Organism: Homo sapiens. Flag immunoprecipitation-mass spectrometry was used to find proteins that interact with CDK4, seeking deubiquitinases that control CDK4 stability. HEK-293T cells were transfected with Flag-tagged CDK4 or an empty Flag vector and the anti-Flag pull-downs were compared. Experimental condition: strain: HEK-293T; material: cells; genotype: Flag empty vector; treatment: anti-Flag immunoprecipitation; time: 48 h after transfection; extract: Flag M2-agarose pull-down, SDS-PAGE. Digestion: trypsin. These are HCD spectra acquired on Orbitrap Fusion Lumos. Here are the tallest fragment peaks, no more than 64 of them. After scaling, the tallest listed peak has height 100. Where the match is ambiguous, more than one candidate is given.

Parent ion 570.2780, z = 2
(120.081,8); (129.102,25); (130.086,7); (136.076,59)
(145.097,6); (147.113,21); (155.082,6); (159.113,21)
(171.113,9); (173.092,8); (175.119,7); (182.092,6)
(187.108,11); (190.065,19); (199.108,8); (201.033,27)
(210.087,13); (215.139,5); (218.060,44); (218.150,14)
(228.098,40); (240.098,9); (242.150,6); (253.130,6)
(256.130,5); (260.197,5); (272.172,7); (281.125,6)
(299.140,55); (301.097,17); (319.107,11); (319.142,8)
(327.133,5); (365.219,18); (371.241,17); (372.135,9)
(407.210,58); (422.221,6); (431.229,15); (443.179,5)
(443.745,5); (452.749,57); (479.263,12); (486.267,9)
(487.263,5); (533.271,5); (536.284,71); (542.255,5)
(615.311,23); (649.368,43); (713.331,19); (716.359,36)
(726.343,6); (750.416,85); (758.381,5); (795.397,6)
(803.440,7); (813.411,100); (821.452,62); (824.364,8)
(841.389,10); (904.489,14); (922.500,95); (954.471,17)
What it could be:
1. GC[+57.0215]TATLGNFAK - 99%
Modified residues: carbamidomethylation on C2; Theoretical neutral mass: 1138.5441 Da; Bond coverage: 9 of 10; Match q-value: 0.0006; Precursor neutral mass: 1138.541 Da; Residues the ladder does not order: G1-C2
Peak assignments: imm(F) at 120.081; y1-H2O at 129.102; y1-NH3 at 130.086; TA-CO internal at 145.097; y1 at 147.113; TA-H2O internal at 155.082; LG internal at 171.113; TA internal at 173.092; a2 at 190.065; TL internal at 215.139; b2 at 218.060; y2 at 218.150; b3-H2O at 301.097; b3 at 319.107; GNF internal at 319.142; y3 at 365.219; b4-H2O at 372.135; y9-H2O++ at 452.749; y4 at 479.263; y5 at 536.284; y6 at 649.368; y7 at 750.416; y8-H2O at 803.440; y8 at 821.452; y9-H2O at 904.489; y9 at 922.500